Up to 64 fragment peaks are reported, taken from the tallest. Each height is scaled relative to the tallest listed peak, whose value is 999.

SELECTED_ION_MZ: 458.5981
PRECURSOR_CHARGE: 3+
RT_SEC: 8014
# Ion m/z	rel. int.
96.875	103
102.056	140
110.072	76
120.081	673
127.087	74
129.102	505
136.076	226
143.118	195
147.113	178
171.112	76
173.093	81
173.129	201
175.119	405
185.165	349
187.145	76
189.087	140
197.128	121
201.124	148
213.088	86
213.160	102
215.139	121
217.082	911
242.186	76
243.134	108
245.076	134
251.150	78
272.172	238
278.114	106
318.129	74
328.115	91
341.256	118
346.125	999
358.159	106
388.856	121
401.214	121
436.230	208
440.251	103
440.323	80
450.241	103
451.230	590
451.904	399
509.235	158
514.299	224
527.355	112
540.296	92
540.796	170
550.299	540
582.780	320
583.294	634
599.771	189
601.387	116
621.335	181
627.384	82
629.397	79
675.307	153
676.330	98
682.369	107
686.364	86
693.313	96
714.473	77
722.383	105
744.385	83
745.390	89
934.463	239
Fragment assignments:
175.119: y1
451.230: y3
550.299: y4
621.335: y5
722.383: y6
934.463: y8
213.160: b2
341.256: b3
440.323: b4
185.165: a2
440.251: int(KVPD)
102.056: imm E
120.081: imm F
Proposed peptides:
1) VIKVPDTAVFER, 99%
Formula: C63H104N16O18; Monoisotopic mass: 1372.7715 Da; Precursor mass error: +0.7 ppm; Share of listed intensity explained: 28%; Cleavages seen: 8 of 11; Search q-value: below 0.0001; Precursor neutral mass: 1372.772 Da; Stretches of unproven order: V1-I2, P5-D6, F10-E11

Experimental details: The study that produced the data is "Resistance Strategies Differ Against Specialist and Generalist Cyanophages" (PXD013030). Conditions of this sample: organism: Synechococcus; treatment: cyanophage infection. Proteolytic enzyme: trypsin. Instrument used: Q Exactive. Fragmentation used: HCD.